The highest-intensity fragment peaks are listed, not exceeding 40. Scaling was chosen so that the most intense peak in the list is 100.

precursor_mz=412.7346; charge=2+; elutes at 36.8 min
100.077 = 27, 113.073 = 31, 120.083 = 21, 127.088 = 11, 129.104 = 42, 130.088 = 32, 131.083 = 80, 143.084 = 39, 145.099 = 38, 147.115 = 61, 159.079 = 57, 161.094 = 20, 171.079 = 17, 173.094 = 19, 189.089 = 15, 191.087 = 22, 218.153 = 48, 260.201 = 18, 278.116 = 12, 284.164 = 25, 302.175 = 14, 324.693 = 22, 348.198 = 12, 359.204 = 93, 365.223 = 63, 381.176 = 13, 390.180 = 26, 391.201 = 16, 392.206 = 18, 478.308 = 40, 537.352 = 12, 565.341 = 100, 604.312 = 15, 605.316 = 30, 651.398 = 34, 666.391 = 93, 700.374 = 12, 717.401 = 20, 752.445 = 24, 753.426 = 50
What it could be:
* ASTSLFAK (99%)
Calculated mass: 823.4440 Da
Explained intensity: 60%
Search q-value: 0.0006
Residues the ladder does not order: none
Peaks accounted for: y5 (565.34) | y6 (666.39) | a2 (131.08) | y3 (365.22) | y1 (147.12) | b2 (159.08) | y7 (753.43) | y2 (218.15) | y1-18 (129.10) | y4 (478.31) | y1-17 (130.09) | internal-TSL-18 (284.16) | y6-18^2 (324.69) | immonium F (120.08) | internal-ST-28 (161.09) | internal-ST-18 (171.08) | internal-ST (189.09) | internal-TSL (302.18) | y3-17 (348.20)

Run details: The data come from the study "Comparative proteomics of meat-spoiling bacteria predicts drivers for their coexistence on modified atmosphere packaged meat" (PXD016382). Sample conditions: material: bacterial cells; medium: meat simulation medium; time: exponential growth phase. The protease used was trypsin. The instrument was Q Exactive HF-X, and the fragmentation method was HCD.